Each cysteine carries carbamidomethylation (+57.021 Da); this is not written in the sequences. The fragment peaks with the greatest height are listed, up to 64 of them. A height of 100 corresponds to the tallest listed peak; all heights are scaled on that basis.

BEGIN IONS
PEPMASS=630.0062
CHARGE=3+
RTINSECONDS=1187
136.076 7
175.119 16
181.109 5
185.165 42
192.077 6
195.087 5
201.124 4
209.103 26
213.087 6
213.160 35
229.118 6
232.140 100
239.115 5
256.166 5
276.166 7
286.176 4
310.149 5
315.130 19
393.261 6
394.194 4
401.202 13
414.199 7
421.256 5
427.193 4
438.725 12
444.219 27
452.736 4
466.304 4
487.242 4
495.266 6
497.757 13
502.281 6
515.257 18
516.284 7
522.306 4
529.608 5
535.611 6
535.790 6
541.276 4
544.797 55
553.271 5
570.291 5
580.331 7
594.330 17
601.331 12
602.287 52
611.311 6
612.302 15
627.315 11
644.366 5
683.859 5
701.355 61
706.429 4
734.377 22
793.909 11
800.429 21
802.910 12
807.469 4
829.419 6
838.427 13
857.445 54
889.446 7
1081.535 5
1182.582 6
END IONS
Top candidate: VLAHTLATSHGVVSAPDGR
P(correct): 99%
Chemical formula: C81H134N26O26; Calculated monoisotopic mass: 1886.9963 Da; Explained intensity: 80%; Backbone bonds with an ion: 16 of 18; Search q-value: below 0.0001; Organism: Myxococcus xanthus; Precursor neutral mass: 1886.997 Da
Fragment assignments:
mz,ion
175.119,y1
181.109,internal AH-28
185.165,a2
195.087,internal HG
209.103,internal AH
213.087,internal PD
213.160,b2
232.140,y2
239.115,internal HT
256.166,internal GVV
286.176,internal TLA
310.149,internal AHT
393.261,a4
421.256,b4
427.193,y4-17
444.219,y4
497.757,y10^2+
515.257,y5
516.284,b10^2+
522.306,b5
535.611,y16^3+
535.790,b11-18^2+
541.276,y11^2+
544.797,b11^2+
594.330,b12^2+
602.287,y6
627.315,y13^2+
683.859,y14^2+
701.355,y7
706.429,b7
734.377,y15^2+
793.909,y16-18^2+
800.429,y8
802.910,y16^2+
807.469,b8
829.419,y17-18^2+
838.427,y17^2+
857.445,y9
1081.535,y11
1182.582,y12

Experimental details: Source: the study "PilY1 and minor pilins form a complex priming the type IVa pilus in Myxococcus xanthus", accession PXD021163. Species: Myxococcus xanthus DK 1622. Proteins were digested with trypsin. Instrument used: Q Exactive.